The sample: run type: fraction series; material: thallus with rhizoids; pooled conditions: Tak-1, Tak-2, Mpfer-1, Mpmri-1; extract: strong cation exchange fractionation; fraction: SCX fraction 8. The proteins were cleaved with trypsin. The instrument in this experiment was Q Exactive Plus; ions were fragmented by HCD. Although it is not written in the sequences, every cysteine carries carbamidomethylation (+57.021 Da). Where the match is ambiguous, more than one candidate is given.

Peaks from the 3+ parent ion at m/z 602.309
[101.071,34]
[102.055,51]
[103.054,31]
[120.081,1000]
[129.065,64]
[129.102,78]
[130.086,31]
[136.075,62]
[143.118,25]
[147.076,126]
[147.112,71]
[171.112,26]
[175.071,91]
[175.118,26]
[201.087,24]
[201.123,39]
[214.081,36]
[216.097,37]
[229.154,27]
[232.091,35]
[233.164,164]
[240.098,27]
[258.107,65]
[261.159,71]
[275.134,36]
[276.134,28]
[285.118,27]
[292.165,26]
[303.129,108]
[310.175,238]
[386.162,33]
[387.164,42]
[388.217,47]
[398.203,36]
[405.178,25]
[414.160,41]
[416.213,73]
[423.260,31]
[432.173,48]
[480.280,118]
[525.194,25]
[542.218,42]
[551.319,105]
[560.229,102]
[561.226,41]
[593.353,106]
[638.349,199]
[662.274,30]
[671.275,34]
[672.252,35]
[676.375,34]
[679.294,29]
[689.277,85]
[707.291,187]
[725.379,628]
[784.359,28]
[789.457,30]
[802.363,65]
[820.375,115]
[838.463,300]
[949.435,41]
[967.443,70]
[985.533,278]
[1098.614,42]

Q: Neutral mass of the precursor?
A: In daltons, 1803.905, from (m/z − 1.00728) × 3.

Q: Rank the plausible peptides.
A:
- SSGAEQFLFISSAGIYK [secure, 99%]

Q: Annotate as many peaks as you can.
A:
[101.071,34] [imm(Q)]
[102.055,51] [imm(E)]
[103.054,31] [unassigned]
[120.081,1000] [imm(F)]
[129.065,64] [int. GA]
[129.102,78] [y1-H2O+]
[130.086,31] [y1-NH3+]
[136.075,62] [imm(Y)]
[143.118,25] [int. GI-CO]
[147.076,126] [a2+]
[147.112,71] [y1+]
[171.112,26] [int. GI]
[175.071,91] [b2+]
[175.118,26] [unassigned]
[201.087,24] [int. AE]
[201.123,39] [int. IS]
[214.081,36] [b3-H2O+]
[216.097,37] [int. SGA]
[229.154,27] [unassigned]
[232.091,35] [b3+]
[233.164,164] [int. FL-CO]
[240.098,27] [int. EQ-H2O]
[258.107,65] [int. EQ]
[261.159,71] [int. FL]
[275.134,36] [a4+]
[276.134,28] [int. QF]
[285.118,27] [b4-H2O+]
[292.165,26] [y2-H2O+]
[303.129,108] [b4+]
[310.175,238] [y2+]
[386.162,33] [unassigned]
[387.164,42] [int. EQF-H2O]
[388.217,47] [unassigned]
[398.203,36] [unassigned]
[405.178,25] [int. EQF]
[414.160,41] [b5-H2O+]
[416.213,73] [unassigned]
[423.260,31] [y3+]
[432.173,48] [b5+]
[480.280,118] [y4+]
[525.194,25] [unassigned]
[542.218,42] [b6-H2O+]
[551.319,105] [y5+]
[560.229,102] [b6+]
[561.226,41] [unassigned]
[593.353,106] [unassigned]
[638.349,199] [y6+]
[662.274,30] [unassigned]
[671.275,34] [unassigned]
[672.252,35] [unassigned]
[676.375,34] [unassigned]
[679.294,29] [unassigned]
[689.277,85] [unassigned]
[707.291,187] [b7+]
[725.379,628] [y7+]
[784.359,28] [unassigned]
[789.457,30] [unassigned]
[802.363,65] [b8-H2O+]
[820.375,115] [b8+]
[838.463,300] [y8+]
[949.435,41] [b9-H2O+]
[967.443,70] [b9+]
[985.533,278] [y9+]
[1098.614,42] [y10+]

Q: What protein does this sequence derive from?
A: NAD-dependent epimerase/dehydratase domain-containing protein (AXG93_369s1400, A0A176VVE5), residues 243 to 259 (other genes whose proteins hold it: 1).

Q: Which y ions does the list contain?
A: y1, y2, y3, y4, y5, y6, y7, y8, y9 and y10.